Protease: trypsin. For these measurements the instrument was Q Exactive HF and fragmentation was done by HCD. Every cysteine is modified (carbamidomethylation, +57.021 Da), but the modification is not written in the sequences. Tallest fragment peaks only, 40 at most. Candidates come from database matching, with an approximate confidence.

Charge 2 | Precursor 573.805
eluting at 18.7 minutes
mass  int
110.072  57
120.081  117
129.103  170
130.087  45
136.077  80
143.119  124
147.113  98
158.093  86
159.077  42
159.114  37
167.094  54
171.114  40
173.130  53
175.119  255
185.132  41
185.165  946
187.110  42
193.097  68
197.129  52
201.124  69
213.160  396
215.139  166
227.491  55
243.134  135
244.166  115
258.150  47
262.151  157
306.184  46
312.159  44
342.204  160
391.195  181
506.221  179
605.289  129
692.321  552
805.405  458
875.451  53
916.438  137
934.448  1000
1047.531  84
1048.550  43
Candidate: VIELSVDESR
Probability: 0.99
PTMs: none
Formula: C48H83N13O19
Calculated mass: 1145.5928 Da
Bond coverage: 9 of 9
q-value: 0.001
Measured neutral mass: 1145.595 Da
Peak identities: 158.093 (y1-NH3), 159.114 (int(SV-CO)), 173.130 (int(LS-CO)), 175.119 (y1), 185.165 (a2), 187.110 (int(SV)), 201.124 (int(LS)), 213.160 (b2), 215.139 (int(IE-CO)), 243.134 (int(IE)), 262.151 (y2), 342.204 (b3), 391.195 (y3), 506.221 (y4), 605.289 (y5), 692.321 (y6), 805.405 (y7), 916.438 (y8-H2O), 934.448 (y8), 1047.531 (y9)